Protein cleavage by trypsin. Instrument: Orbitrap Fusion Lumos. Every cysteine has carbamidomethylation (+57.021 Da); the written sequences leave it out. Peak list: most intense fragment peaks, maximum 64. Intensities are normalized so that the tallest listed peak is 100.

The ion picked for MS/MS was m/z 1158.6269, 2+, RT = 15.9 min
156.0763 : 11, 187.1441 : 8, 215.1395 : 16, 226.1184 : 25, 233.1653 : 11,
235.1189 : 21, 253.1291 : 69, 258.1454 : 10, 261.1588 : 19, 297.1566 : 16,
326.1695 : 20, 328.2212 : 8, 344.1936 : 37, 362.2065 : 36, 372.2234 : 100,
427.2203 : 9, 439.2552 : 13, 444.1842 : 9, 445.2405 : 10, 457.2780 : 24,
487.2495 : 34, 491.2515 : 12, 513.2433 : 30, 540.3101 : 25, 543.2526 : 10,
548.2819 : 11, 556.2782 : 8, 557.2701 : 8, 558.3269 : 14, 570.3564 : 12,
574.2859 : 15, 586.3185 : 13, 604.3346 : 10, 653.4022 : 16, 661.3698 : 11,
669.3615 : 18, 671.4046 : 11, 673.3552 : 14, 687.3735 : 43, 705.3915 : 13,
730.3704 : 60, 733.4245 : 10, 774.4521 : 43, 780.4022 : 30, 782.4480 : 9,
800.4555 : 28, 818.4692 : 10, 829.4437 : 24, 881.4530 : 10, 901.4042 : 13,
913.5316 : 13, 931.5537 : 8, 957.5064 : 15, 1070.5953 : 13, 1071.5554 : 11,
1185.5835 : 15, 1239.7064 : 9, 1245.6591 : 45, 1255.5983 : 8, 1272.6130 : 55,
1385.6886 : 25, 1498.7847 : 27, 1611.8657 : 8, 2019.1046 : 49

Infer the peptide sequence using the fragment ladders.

Precursor record: m/z 1158.6269 | charge 2+ | neutral mass 2315.239 Da.

The y series goes from the C-terminus, and its starting value is water plus a proton (19.018):
y 372.2234: +353.2056 = an unresolved gap
y 487.2495: +115.0261 = D
y 586.3185: +99.0690 = V
y 673.3552: +87.0367 = S
y 730.3704: +57.0152 = G
y 829.4437: +99.0733 = V
y 957.5064: +128.0627 = Q
y 1071.5554: +114.0490 = N
y 1185.5835: +114.0281 = N
y 1272.6130: +87.0295 = S
y 1385.6886: +113.0756 = L/I
y 1498.7847: +113.0961 = L/I
y 1611.8657: +113.0810 = L/I
Beyond the last y ion, up to the whole peptide (MH+): 704.38 = an unresolved gap

b ladder (N-terminus first), start = proton (1.007):
b2 261.1588: +260.1515 = a gap, perhaps F + L/I
b3 362.2065: +101.0477 = T
b5 604.3346: +242.1281 = a gap, perhaps E + L/I, or K + N
b7 818.4692: +214.1346 = a gap, perhaps L/I + T
b8 931.5537: +113.0845 = L/I

b 604.3346 plus y 1611.8657 differs from the neutral mass plus two protons by 101.05 = T

That gives [gap 260.1515]T[gap 242.1281]TLLLSNNQVGSVD[gap 353.2056]; these steps do not settle the rest. Read L as L or I.

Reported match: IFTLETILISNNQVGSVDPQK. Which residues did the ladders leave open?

260.1515 = IF (calculated 260.152)
242.1281 = LE (calculated 242.127)
353.2056 = PQK (calculated 353.206)
Total: 2315.237 Da calculated, 2315.239 Da from the precursor.

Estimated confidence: 99%
Ion assignments:
mz,ion
187.1441,int TL-CO
215.1395,int TL
226.1184,int PQ
233.1653,a2+
258.1454,y2-NH3+
261.1588,b2+
328.2212,int TIL
344.1936,b3-H2O+
362.2065,b3+
372.2234,y3+
444.1842,int SNNQ
457.2780,b4-H2O+
487.2495,y4+
491.2515,int FTLE
586.3185,y5+
604.3346,b5+
673.3552,y6+
687.3735,b6-H2O+
730.3704,y7+
800.4555,b7-H2O+
818.4692,b7+
829.4437,y8+
913.5316,b8-H2O+
931.5537,b8+
957.5064,y9+
1071.5554,y10+
1185.5835,y11+
1255.5983,y12-NH3+
1272.6130,y12+
1385.6886,y13+
1498.7847,y14+
1611.8657,y15+